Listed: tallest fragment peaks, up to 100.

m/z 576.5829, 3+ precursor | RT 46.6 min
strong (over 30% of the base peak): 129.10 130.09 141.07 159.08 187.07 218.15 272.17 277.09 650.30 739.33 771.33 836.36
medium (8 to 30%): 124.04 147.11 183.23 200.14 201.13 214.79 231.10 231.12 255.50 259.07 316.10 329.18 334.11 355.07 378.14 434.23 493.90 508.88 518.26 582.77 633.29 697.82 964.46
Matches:
1) GEM[Oxidation]ETEAKGESESEAK, high, 99%
Chemical formula: C67H110N18O33S
Monoisotopic mass: 1726.7203 Da
Share of listed intensity explained: 73%
Bonds covered: 11 of 15
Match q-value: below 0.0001
Protein: Germ cell nuclear acidic protein (Gcna, A0A1D9BZF0)
Neutral mass: 1726.727 Da
Residues whose order the peaks leave open: G1-E2, G9-E10, S11-E12, S13-E14
Fragment ions: y1-H2O = 129.10, a2 = 159.08, b2 = 187.07, y2 = 218.15, y8 = 836.36, y14++ = 771.33, y6 = 650.30, y1-NH3 = 130.09, int EM[Oxidation] = 277.09, y1 = 147.11, y12++ = 633.29, y13++ = 697.82, y4 = 434.23, y11++ = 582.77, b3-H2O = 316.10, y10++ = 518.26, y2-H2O = 200.14, y9 = 964.46, int EM[Oxidation]-H2O = 259.07, int ET = 231.10, b3 = 334.11, y3-H2O = 329.18, int M[Oxidation]ET = 378.14, y2-NH3 = 201.13

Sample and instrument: Sample source (organism): Mus musculus. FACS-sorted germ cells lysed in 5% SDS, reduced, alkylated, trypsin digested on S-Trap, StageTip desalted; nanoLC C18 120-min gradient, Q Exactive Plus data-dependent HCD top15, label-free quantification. Enzymatic digestion was performed using trypsin. Tandem mass spectra were obtained on Q Exactive Plus by means of HCD fragmentation.